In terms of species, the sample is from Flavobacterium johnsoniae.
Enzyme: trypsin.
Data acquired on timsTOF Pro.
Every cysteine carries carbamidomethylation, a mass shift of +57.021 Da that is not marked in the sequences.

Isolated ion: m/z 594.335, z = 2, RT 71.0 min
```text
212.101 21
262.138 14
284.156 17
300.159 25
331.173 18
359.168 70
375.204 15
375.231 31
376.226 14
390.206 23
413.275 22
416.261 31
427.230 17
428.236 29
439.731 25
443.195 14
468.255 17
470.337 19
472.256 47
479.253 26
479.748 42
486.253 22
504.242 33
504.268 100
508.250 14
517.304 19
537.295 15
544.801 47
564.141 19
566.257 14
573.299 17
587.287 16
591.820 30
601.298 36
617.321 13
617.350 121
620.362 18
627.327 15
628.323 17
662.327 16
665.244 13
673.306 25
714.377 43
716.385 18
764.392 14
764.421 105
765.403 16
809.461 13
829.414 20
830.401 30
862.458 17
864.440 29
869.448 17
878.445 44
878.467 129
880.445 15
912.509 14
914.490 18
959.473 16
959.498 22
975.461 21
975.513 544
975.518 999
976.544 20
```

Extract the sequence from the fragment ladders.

For the precursor at m/z 594.335 in charge state 2+, the neutral mass is 1186.655 Da.

From the C-terminus, the y series, with water plus one proton (19.018) as its origin:
y2 262.138: +243.120 = a gap that fits D + K, or G + W, or R + S (order open)
y3 375.231: +113.093 = L/I
y4 504.268: +129.037 = E
y5 617.350: +113.082 = L/I
y6 764.421: +147.071 = F
y7 878.467: +114.046 = N
y8 975.513: +97.046 = P
MH+ - last y ion: 212.15 = a gap that fits L/I + V (order open)

What the steps support is <gap 212.15>PNFLEL<gap 243.120>; they leave the rest open. Read L as L or I.

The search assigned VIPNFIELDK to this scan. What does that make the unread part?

VI weighs 212.152, for the gap of 212.15.
DK weighs 243.122, for the gap of 243.120.
Calculated mass 1186.660 Da; observed 1186.655 Da.

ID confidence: 99%
Matched peaks: 262.138 y(2), 375.231 y(3), 504.268 y(4), 617.350 y(5), 764.421 y(6), 878.467 y(7), 439.731 y(7)^2, 975.513 y(8), 544.801 y(9)^2, 486.253 y(4)-H2O, 479.253 y(8)-H2O^2, 479.748 y(8)-NH3^2, 359.168 int. PNF, 375.204 int. NFI, 472.256 int. IPNF, 504.242 int. NFIE, 601.298 int. PNFIE, 714.377 int. PNFIEL